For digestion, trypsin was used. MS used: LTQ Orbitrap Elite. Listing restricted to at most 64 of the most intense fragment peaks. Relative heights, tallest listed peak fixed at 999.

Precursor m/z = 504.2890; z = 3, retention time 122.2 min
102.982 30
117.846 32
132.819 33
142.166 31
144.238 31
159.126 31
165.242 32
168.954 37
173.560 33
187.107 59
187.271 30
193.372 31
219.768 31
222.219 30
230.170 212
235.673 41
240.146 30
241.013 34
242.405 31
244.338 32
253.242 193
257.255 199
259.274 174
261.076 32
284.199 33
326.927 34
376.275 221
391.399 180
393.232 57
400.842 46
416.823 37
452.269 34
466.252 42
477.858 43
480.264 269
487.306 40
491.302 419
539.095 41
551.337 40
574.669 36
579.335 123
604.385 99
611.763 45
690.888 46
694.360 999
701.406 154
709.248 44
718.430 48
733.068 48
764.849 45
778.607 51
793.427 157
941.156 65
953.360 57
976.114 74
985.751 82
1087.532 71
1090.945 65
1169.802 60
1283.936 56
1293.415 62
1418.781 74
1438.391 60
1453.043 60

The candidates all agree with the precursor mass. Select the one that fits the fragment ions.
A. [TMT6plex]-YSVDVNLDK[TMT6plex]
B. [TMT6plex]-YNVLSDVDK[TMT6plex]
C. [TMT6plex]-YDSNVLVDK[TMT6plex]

A.

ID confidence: almost certain
Peaks accounted for: {"187.107": "SV internal", "230.170": "tag ion", "376.275": "y1", "393.232": "b1", "452.269": "a2", "480.264": "b2", "491.302": "y2", "551.337": "a3", "579.335": "b3", "604.385": "y3", "694.360": "b4", "701.406": "y4-NH3", "718.430": "y4", "793.427": "b5"}